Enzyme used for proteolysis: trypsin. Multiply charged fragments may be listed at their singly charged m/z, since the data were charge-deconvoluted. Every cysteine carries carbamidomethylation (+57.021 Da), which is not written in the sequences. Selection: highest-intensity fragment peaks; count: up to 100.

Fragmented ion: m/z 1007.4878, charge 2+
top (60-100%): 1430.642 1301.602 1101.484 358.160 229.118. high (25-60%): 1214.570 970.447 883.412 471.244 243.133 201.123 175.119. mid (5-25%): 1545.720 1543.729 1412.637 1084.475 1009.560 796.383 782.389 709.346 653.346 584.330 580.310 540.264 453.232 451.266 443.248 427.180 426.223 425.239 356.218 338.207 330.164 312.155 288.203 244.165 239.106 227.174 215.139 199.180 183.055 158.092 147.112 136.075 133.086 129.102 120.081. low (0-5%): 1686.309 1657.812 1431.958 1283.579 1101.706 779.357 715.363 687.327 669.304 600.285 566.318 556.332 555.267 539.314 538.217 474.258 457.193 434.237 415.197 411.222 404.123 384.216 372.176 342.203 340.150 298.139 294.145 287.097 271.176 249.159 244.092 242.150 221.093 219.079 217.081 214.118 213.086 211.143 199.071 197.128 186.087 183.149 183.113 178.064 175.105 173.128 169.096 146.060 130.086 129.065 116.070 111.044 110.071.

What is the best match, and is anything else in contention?
DLELLESIMSSSEEYLR
Confidence in the match: 99%

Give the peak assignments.
136.08 [imm Y], 158.09 [y1-NH3+], 175.12 [y1+], 199.07 [int(ES-H2O)], 199.18 [int(LL-CO)], 201.12 [a2+], 215.14 [int(LE-CO)], 217.08 [int(ES)], 219.08 [int(MS)], 227.17 [int(LL)], 229.12 [b2+], 243.13 [int(LE)], 271.18 [y2-NH3+], 288.20 [y2+], 330.16 [a3+], 338.21 [int(LEL-H2O)], 340.15 [b3-H2O+], 356.22 [int(LEL)], 358.16 [b3+], 434.24 [y3-NH3+], 443.25 [a4+], 451.27 [y3+], 453.23 [b4-H2O+], 471.24 [b4+], 556.33 [a5+], 566.32 [b5-H2O+], 580.31 [y4+], 584.33 [b5+], 709.35 [y5+], 779.36 [y6-NH3+], 782.39 [b7-H2O+], 796.38 [y6+], 883.41 [y7+], 970.45 [y8+], 1101.48 [y9+], 1214.57 [y10+], 1301.60 [y11+], 1412.64 [y12-H2O+], 1430.64 [y12+], 1543.73 [y13+]

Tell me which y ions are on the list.
y1, y2, y3, y4, y5, y6, y7, y8, y9, y10, y11, y12 and y13.

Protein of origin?
Unconventional myosin-IXa isoform X1 (LOC118274396, A0A9R0DC63, Spodoptera frugiperda), residues 1215 to 1231; number of other genes with the same peptide: 1.

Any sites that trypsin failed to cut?
None.